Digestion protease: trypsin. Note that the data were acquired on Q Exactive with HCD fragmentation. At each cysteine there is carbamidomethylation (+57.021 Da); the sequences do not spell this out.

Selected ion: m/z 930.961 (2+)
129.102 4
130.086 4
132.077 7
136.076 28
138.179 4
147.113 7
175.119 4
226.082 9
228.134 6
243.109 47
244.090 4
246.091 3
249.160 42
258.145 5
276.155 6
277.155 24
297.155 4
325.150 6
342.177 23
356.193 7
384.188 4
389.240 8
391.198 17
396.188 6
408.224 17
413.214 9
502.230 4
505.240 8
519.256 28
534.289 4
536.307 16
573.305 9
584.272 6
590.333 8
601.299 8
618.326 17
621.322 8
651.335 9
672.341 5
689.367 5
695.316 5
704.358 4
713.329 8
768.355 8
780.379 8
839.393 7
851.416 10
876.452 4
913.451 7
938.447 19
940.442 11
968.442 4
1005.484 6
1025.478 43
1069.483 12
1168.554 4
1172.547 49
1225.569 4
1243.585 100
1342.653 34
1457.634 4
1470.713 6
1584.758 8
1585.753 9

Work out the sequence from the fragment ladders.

For the precursor at m/z 930.961 in charge state 2+, the neutral mass is 1859.907 Da.

Series: y; read from: C-terminus; start: water plus a proton (19.018):
y1 147.113: +128.095 = K
y2 276.155: +129.042 = E
y3 389.240: +113.085 = L/I
y4 536.307: +147.067 = F
y5 651.335: +115.028 = D
y6 780.379: +129.044 = E
y7 851.416: +71.037 = A
y8 938.447: +87.031 = S
y9 1025.478: +87.031 = S
y10 1172.547: +147.069 = F
y11 1243.585: +71.038 = A
y12 1342.653: +99.068 = V
y13 1470.713: +128.060 = Q
y14 1584.758: +114.045 = N
Mass difference, last y ion to MH+: 276.16 = a gap that fits L/I + Y (order open)

b series (read from the N-terminus; start 1.007, a proton):
b2 277.155: +276.148 = a gap that fits L/I + Y (order open)
b3 391.198: +114.043 = N
b4 519.256: +128.058 = Q
b5 618.326: +99.070 = V
b6 689.367: +71.041 = A
b? 1585.753: +896.386 = residues left unassigned
MH+ - H2O - last b ion: 257.15 = a gap that fits E + K, or R + T (order open)

These singly charged ions give only part of the sequence: [gap 276.148]NQVAFSSAEDFLEK. L = Leu or Ile.

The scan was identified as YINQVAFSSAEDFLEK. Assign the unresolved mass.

The gap of 276.148 is YI, calculated 276.147.
Peptide mass: 1859.894 Da (calculated).

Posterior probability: 90%
Matched peaks:
147.113 → y1 +K
276.155 → y2 +E
389.240 → y3 +L
536.307 → y4 +F
651.335 → y5 +D
780.379 → y6 +E
851.416 → y7 +A
938.447 → y8 +S
1025.478 → y9 +S
1172.547 → y10 +F
1243.585 → y11 +A
1342.653 → y12 +V
1470.713 → y13 +Q
1584.758 → y14 +N
277.155 → b2 +YI
391.198 → b3 +N
519.256 → b4 +Q
618.326 → b5 +V
689.367 → b6 +A
1585.753 → b14
129.102 → y1-H2O
130.086 → y1-NH3
258.145 → y2-H2O
1225.569 → y11-H2O
502.230 → b4-NH3
601.299 → b5-NH3
672.341 → b6-NH3
249.160 → a2
590.333 → a5
228.134 → int. IN
243.109 → int. NQ
342.177 → int. NQV
356.193 → int. INQ
413.214 → int. NQVA
136.076 → Y immonium